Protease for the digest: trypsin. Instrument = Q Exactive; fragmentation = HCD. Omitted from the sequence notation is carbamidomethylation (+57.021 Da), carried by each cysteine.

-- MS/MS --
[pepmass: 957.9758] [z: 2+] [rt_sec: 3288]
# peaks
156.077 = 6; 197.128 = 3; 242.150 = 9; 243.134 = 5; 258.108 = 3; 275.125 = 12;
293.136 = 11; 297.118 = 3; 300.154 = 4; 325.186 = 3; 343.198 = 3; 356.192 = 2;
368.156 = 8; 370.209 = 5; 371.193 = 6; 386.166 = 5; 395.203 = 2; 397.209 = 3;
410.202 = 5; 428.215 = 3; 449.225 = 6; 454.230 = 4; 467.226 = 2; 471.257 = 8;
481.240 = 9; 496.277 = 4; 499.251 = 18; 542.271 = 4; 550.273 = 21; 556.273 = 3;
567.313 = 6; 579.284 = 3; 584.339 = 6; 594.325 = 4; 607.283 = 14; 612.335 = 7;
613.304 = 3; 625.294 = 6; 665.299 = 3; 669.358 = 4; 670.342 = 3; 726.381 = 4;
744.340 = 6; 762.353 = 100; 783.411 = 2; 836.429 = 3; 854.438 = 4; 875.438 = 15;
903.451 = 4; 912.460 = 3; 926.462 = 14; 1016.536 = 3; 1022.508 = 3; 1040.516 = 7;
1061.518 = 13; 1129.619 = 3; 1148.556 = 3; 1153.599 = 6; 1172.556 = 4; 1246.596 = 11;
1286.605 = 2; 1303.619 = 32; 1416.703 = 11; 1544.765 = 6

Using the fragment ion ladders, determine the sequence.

Given a precursor m/z of 957.9758 and a charge of 2+, the neutral mass equals 1913.937 Da.

y ions, from the C-terminus, starting at water plus a proton (19.018):
y1 156.077: +137.059 = H
y2 293.136: +137.059 = H
y(n) 449.225: +156.089 = a gap that could be R, or G + V
y(n) 550.273: +101.048 = T
y(n) 665.299: +115.026 = D
y(n) 762.353: +97.054 = P
y(n) 875.438: +113.085 = L/I
y(n) 1061.518: +186.080 = W
y(n) 1246.596: +185.078 = a gap that could be A + N, or G + Q
y(n) 1303.619: +57.023 = G
y(n) 1416.703: +113.084 = L/I
y(n) 1544.765: +128.062 = a gap that could be Q, or A + G
Subtract the last y ion from the whole peptide (MH+): 370.18 = an unassigned stretch

b ions read from the N-terminal end; the starting point is a proton (1.007):
b(n) 242.150: +241.143 = a gap that could be L/I + Q
b(n) 371.193: +129.043 = E
b(n) 428.215: +57.022 = G
b(n) 499.251: +71.036 = A
b(n) 612.335: +113.084 = L/I
b(n) 669.358: +57.023 = G
b(n) 726.381: +57.023 = G
b(n) 854.438: +128.057 = Q
b(n) 1040.516: +186.078 = W
b(n) 1153.599: +113.083 = L/I

From these steps alone: {241.143}EGALGGQWLPDT{156.089}HH. L is written for L/I.

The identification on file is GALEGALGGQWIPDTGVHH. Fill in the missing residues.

241.143: GAL, 241.143 by calculation
156.089: GV, 156.090 by calculation
The peptide's calculated mass is 1913.938 Da.

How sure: 99%
What each peak is:
- y7, 762.35
- y12, 1303.62
- y5, 550.27
- b6, 499.25
- y8, 875.44
- int. PDTGVH, 607.28
- y9, 1061.52
- y2-H2O, 275.13
- y13, 1416.70
- y2, 293.14
- y11, 1246.60
- b6-H2O, 481.24
- b3, 242.15
- a6, 471.26
- b7, 612.34
- b11, 1040.52
- y1, 156.08
- b12, 1153.60
- b4, 371.19
- y7-H2O, 744.34
- y4, 449.23
- y15, 1544.77
- a7, 584.34
- int. LE, 243.13
- b5-H2O, 410.20
- int. LEG, 300.15
- b7-H2O, 594.33
- y10-NH3, 1172.56
- b10, 854.44
- b8, 669.36
- b9, 726.38
- int. EGA, 258.11
- b5, 428.22
- y6, 665.30
- a4, 343.20
- b11-H2O, 1022.51
- b10-H2O, 836.43
- int. LGGQ, 356.19
- int. TGVH, 395.20